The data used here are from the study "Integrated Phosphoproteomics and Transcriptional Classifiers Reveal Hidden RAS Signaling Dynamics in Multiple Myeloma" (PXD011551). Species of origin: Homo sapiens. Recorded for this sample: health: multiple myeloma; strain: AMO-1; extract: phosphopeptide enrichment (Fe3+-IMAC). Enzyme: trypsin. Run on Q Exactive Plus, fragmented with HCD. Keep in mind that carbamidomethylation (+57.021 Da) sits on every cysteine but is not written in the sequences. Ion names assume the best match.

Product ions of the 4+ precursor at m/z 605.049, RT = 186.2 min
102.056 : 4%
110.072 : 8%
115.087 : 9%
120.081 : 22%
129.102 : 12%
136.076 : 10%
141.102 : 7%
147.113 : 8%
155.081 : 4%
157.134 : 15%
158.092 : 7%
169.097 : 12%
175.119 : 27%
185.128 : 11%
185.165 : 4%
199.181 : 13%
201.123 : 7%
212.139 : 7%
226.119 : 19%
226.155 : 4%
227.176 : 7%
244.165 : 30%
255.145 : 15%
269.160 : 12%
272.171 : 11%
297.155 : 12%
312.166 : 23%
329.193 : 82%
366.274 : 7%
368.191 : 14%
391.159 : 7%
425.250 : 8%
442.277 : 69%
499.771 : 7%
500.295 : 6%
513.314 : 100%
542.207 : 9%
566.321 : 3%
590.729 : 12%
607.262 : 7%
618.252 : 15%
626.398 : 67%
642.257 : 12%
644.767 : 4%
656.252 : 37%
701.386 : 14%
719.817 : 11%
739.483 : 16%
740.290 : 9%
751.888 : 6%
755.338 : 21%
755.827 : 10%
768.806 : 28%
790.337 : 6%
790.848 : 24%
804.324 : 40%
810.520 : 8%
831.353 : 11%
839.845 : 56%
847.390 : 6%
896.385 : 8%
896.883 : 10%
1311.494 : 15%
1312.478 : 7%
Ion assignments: y1 +R at 175.12; y2 +P at 272.17; y3 +G at 329.19; y4 +L at 442.28; y5 +A at 513.31; y6 +L at 626.40; y7 +L at 739.48; y8 +A at 810.52; b4 at 391.16; b10 2+ at 542.21; b11 2+ +P at 590.73; b12 +M at 1311.49; b12 2+ at 656.25; b14 2+ +PA at 740.29; b15 2+ +G at 768.81; b16 2+ +A at 804.32; b17 2+ +A at 839.85; b18 2+ +L at 896.39; y1-NH3 at 158.09; y2-NH3 at 255.15; y3-NH3 at 312.17; y4-NH3 at 425.25; b6-H2O at 607.26; b8-H3PO4 at 831.35; b15-H3PO4 2+ at 719.82; b16-H3PO4 2+ at 755.34; b17-H3PO4 2+ at 790.85; b18-H3PO4 2+ at 847.39; internal PA-CO at 141.10; internal PG at 155.08; internal AL-CO at 157.13; internal PA at 169.10; internal AL at 185.13; internal LL-CO at 199.18; internal PAG at 226.12; internal LL at 227.18; internal PAGA at 297.16; internal PAGAA at 368.19; imm E at 102.06; imm H at 110.07; imm F at 120.08; b18 2+ isotope at 896.88
Best hit: FGGEPHHS[Phospho]PGPMPAGAALLALGPR
Assignment confidence: 99%
Molecular formula: C105H162N31O31PS | Backbone bonds with an ion: 14 of 23 | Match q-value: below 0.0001 | Source protein: Zinc finger protein 296 (ZNF296, Q8WUU4) | Residues: 62-85 | Species: Homo sapiens | Observed mass: 2416.167 Da